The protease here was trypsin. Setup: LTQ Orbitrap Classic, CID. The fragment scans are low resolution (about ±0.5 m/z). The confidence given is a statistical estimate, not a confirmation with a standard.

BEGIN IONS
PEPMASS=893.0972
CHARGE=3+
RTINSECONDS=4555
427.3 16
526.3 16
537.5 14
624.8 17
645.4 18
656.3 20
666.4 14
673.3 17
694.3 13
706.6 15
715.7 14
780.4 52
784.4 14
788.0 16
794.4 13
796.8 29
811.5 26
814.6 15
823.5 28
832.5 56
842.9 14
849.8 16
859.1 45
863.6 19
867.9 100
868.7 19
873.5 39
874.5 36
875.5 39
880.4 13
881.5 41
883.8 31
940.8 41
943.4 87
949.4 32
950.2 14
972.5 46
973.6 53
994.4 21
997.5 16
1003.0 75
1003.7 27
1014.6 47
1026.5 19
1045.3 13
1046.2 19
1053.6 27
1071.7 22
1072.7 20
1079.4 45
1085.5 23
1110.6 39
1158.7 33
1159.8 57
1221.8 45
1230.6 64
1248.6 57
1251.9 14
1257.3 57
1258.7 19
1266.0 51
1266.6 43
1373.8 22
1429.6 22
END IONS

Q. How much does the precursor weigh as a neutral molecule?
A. By the relation M = (m/z − 1.00728) × 3, M is 2676.270 Da.

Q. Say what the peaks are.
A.
- 537.5: y5
- 624.8: y11++
- 645.4: a7
- 656.3: b7-NH3
- 666.4: y6
- 673.3: b7
- 706.6: b14-H2O++
- 715.7: b14++
- 780.4: y7
- 788.0: y14++ or b15-H2O++
- 796.8: b15++
- 823.5: b16-H2O++
- 832.5: b16++
- 859.1: b17-H2O++
- 867.9: b17++
- 940.8: b18-H2O++ or b10
- 943.4: y8
- 949.4: b18++
- 997.5: y9-NH3 or b19-H2O++
- 1003.0: y18++
- 1014.6: y9
- 1053.6: y19++
- 1085.5: y10
- 1110.6: y20++
- 1221.8: b23-H2O++
- 1230.6: b23++
- 1248.6: y11
- 1257.3: b24-H2O++
- 1266.0: b24++

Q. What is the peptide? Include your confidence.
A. GSVDVNTPGIYNLVYAAYNEDGFAK
How sure: 99%

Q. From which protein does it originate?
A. DUF5012 domain-containing protein (GAO51_15410, A0A6I0PF74), residues 73 to 97 (not unique: other genes encoding it, 3).

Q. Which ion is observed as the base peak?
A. Peak at m/z 867.9, assigned b17++: the first 17 residues (GSVDVNTPGIYNLVYAA), charge 2+.

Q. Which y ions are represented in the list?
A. y5, y6, y7, y8, y9, y10, y11, y18, y19 and y20.

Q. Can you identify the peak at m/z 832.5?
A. That peak, m/z 832.5, is b16++: the first 16 residues (GSVDVNTPGIYNLVYA), charge 2+.